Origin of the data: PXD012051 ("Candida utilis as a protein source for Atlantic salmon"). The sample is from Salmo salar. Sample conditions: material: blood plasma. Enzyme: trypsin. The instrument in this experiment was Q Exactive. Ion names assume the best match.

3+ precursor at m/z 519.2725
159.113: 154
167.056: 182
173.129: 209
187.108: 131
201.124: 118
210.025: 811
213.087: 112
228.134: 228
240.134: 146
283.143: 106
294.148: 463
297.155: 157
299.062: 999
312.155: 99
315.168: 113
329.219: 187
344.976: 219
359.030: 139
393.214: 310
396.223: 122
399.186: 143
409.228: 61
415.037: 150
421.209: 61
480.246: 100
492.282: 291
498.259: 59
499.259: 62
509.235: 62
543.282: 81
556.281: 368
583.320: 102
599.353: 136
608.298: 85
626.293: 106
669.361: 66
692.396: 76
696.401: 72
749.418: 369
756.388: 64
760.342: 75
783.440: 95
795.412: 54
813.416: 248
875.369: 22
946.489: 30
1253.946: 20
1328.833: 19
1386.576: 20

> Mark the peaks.
228.134 b2; 294.148 y2; 297.155 b3-18; 315.168 b3; 329.219 y3-64; 393.214 y3; 396.223 b4-18; 421.209 internal GSLY; 492.282 y4-64; 498.259 y9-18^2; 543.282 b5; 556.281 y4; 669.361 y5; 692.396 y6-64; 749.418 y7-64; 756.388 y6; 795.412 y7-18; 813.416 y7

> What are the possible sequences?
VQSVETVGSLYVM[Oxidation]K - 99%

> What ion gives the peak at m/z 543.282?
m/z 543.282 represents b5, namely the first 5 residues (VQSVE), charge 1+.

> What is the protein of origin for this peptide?
Fibrinogen alpha chain (LOC106578169, A0A1S3N9Y0), residues 209 to 222.

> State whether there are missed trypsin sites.
Missed cleavages: none.